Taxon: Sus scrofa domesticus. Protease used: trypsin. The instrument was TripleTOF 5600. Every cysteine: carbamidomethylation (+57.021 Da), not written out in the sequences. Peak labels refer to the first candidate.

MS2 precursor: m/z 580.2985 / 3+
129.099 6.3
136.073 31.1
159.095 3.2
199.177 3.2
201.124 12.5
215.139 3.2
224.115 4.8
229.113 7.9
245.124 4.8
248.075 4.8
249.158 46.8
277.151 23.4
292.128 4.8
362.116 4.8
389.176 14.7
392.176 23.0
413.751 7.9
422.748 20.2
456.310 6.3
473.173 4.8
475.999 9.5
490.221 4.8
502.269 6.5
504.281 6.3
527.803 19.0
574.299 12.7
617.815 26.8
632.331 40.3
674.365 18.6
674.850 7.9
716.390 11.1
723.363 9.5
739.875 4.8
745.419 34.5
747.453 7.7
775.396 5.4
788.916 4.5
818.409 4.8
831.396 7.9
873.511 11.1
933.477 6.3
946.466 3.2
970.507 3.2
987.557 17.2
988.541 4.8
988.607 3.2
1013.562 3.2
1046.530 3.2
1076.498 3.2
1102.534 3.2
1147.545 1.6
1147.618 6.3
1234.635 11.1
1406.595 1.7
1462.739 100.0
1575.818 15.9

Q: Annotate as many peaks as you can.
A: y(4)+ 504.281; y(5)+ 632.331; y(6)+ 745.419; y(7)+ 873.511; y(8)+ 987.557; y(9)++ 574.299; y(10)+ 1234.635; y(10)++ 617.815; y(11)++ 674.365; y(12)+ 1462.739; y(13)+ 1575.818; b(2)+ 277.151; b(3)+ 392.176; y(12)-NH3++ 723.363; a(2)+ 249.158; int. LS 201.124; int. SCN 362.116; imm. Y 136.073

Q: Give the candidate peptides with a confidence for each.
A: YLDLSCNKIQSIER
Confidence: 99%

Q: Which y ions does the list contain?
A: y4, y5, y6, y7, y8, y9, y10, y11, y12 and y13.

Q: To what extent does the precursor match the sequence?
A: The computed m/z is 580.2979; the error is therefore +1.0 ppm.

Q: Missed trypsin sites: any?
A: The missed-cleavage count is 1, with no cut after K8.